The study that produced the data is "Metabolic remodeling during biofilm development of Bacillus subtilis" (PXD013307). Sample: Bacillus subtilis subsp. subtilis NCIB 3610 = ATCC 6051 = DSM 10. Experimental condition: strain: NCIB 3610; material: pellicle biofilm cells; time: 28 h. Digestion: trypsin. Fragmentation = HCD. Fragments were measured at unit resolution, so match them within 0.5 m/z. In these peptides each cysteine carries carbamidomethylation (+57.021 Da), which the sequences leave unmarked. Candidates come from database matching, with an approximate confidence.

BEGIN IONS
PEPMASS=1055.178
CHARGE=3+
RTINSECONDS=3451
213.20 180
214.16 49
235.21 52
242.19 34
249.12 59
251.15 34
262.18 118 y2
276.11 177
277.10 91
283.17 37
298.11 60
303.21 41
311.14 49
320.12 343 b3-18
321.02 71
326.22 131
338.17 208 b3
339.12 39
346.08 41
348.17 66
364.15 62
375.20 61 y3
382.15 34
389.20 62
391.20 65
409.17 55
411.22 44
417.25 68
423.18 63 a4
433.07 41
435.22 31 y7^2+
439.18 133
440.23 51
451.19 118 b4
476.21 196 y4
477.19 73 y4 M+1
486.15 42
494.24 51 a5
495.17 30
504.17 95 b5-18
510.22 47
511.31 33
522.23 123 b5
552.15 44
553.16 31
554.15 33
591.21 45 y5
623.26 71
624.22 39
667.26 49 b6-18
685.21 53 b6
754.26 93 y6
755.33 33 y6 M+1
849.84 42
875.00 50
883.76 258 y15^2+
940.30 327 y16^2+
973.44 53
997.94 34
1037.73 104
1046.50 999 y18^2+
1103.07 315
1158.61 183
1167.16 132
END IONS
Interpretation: SSYIAYFQLPDIPEASLRENDYDTLDK [secure, 99%]
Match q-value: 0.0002
Residues whose order the peaks leave open: S1-Y3, F7-L9, P10-D11, P13-N20, D26-K27